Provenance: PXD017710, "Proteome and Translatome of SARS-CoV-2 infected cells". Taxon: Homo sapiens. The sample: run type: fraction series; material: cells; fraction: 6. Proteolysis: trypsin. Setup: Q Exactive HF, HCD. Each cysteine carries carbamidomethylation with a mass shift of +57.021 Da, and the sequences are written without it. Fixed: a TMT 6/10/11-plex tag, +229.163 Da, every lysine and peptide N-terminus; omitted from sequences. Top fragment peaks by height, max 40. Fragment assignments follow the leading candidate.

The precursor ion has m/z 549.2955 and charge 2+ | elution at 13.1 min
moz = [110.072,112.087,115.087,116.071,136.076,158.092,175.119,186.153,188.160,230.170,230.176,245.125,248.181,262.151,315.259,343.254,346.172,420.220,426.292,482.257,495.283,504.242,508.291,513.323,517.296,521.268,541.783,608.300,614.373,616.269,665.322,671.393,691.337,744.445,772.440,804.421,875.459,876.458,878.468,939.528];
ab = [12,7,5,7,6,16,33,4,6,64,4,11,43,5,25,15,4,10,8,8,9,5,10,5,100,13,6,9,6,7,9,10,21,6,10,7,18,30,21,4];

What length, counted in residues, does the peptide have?
8 residues long.

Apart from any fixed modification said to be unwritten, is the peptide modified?
Yes, as follows: oxidation on M2.

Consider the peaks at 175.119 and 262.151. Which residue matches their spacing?
Delta = 87.032; match: serine (S) (residue mass 87.032).

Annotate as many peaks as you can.
175.119: y1+ +R
262.151: y2+ +S
420.220: y4+ +GT
521.268: y5+ +T
608.300: y6+ +S
343.254: b1+ +L
158.092: y1-NH3+
245.125: y2-NH3+
346.172: y3-NH3+
504.242: y5-NH3+
691.337: y7-CH4SO+
426.292: b2-CH4SO+
513.323: b3-CH4SO+
614.373: b4-CH4SO+
671.393: b5-CH4SO+
772.440: b6-CH4SO+
315.259: a1+
517.296: prec-CH4SO++
112.087: immonium R-NH3
230.170: cleaved tag

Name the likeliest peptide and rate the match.
LM[Oxidation]STGTSR
Certainty: 0.99